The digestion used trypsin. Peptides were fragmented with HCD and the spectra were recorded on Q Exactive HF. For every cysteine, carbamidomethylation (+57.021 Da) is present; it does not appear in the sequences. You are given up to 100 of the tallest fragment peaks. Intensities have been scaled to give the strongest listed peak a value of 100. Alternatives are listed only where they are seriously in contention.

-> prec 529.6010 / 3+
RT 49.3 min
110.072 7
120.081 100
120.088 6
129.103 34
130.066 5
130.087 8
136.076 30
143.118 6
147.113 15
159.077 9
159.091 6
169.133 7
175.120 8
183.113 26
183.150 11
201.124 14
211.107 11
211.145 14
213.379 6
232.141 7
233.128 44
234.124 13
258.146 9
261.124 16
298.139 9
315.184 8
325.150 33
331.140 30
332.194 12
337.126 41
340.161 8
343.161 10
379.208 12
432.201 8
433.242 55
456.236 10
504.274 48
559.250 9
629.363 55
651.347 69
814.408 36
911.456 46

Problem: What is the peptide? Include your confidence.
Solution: EVNFSVPYFATGQK
Match probability: 0.99

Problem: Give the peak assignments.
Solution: 120.081 = imm F, 129.103 = y1-H2O, 130.087 = y1-NH3, 136.076 = imm Y, 147.113 = y1, 159.077 = TG internal, 201.124 = a2, 211.107 = b2-H2O, 233.128 = PY-CO internal, 258.146 = y2-NH3, 261.124 = PY internal, 325.150 = b3-H2O, 332.194 = y3, 343.161 = b3, 433.242 = y4, 456.236 = y8^2, 504.274 = y5, 559.250 = b5-H2O, 651.347 = y6, 814.408 = y7, 911.456 = y8

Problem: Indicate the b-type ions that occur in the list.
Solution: b3.